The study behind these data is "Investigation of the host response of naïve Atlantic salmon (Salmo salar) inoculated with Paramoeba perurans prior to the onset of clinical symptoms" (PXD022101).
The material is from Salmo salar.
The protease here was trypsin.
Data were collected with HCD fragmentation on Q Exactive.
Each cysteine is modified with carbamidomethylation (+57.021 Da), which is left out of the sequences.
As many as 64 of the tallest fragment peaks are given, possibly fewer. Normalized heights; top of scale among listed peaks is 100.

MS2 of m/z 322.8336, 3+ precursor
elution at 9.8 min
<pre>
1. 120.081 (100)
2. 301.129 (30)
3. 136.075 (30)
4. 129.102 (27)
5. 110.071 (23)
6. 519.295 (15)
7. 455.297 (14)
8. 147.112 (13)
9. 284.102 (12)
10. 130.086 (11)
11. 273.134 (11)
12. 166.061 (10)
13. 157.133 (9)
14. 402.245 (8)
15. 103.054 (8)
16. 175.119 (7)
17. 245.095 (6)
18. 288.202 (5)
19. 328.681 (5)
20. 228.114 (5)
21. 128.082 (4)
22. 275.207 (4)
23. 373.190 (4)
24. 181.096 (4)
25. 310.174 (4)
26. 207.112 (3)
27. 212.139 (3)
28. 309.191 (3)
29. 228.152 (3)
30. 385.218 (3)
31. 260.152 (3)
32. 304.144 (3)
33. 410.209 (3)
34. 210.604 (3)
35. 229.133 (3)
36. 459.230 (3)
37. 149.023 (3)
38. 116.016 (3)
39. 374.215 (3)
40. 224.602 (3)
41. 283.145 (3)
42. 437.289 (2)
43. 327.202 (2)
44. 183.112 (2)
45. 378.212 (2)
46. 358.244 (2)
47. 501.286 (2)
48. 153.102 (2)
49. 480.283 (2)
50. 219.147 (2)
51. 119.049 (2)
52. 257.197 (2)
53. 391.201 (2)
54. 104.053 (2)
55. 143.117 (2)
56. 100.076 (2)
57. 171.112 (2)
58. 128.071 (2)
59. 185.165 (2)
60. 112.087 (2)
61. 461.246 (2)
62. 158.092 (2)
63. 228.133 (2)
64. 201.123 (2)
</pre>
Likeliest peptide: FYHPM(ox)KK
Certainty: confident
Close rivals: none close
Formula: C46H67N11O10S
Theoretical neutral mass: 965.4793 Da
Matched intensity: 69%
Cleavages seen: 5 of 6
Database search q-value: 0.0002
Protein match: Complement C3 isoform X1 (LOC106564830, A0A1S3L7F1)
Species: Salmo salar
Neutral mass: 965.479 Da
Residues whose order the peaks leave open: P4-M5
Peaks accounted for: imm(M) (104.05) | imm(H) (110.07) | imm(F) (120.08) | y1-18 (129.10) | y1-17 (130.09) | imm(Y) (136.08) | y1 (147.11) | b3(2+) (224.60) | y4-64(2+) (228.15) | int. PM(ox) (245.10) | y2-18 (257.20) | y4(2+) (260.15) | int. YH-28 (273.13) | y2 (275.21) | a2 (283.15) | int. YH (301.13) | y5(2+) (328.68) | y3-64 (358.24) | int. PM(ox)K (373.19) | y6-64(2+) (378.21) | y6(2+) (410.21) | y4-64 (455.30) | y4-18 (501.29) | y4 (519.30)